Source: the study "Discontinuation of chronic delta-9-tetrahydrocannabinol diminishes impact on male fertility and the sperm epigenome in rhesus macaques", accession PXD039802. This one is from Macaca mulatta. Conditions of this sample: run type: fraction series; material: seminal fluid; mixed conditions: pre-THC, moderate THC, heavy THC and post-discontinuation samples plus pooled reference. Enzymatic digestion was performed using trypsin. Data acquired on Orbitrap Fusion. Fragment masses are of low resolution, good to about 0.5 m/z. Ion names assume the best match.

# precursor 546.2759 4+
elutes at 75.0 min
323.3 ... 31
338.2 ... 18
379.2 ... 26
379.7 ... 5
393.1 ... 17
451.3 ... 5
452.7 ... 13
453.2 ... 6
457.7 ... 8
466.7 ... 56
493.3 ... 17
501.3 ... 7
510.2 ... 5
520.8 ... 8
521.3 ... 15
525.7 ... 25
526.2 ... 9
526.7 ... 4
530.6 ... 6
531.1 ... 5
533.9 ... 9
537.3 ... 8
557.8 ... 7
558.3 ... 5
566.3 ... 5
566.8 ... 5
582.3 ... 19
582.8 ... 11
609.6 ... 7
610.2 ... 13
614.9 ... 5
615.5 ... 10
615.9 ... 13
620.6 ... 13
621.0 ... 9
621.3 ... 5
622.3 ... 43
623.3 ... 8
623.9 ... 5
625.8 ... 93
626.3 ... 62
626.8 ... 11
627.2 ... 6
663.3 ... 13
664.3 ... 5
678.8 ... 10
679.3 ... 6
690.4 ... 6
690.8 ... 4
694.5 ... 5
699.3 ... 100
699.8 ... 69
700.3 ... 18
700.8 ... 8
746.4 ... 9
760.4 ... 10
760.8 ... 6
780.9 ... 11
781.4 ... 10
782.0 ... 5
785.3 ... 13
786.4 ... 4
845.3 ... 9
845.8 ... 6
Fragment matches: {"338.2": "y2", "453.2": "y3", "566.3": "y4", "663.3": "y5", "525.7": "y8^2", "582.3": "y9^2", "625.8": "y10^2", "699.3": "y11^2", "780.9": "y12^2", "845.3": "y13^2", "493.3": "b2", "622.3": "b3", "785.3": "b4", "566.8": "b7^2", "678.8": "b9^2", "760.4": "b10^2", "466.7": "y11^3 or b5^2", "623.3": "b3 iso1", "664.3": "y5 iso1", "786.4": "b4 iso1"}
Proposed sequence: [+304.2071]-TSEYFSLSHYPLDYR [confident]
Modified residues: a TMTpro tag on the N-terminus
Monoisotopic mass: 2181.0703 Da
Precursor error: +1.9 ppm
Measured neutral mass: 2181.074 Da
Order taken from the database: T1-S2, S8-H9, Y14-R15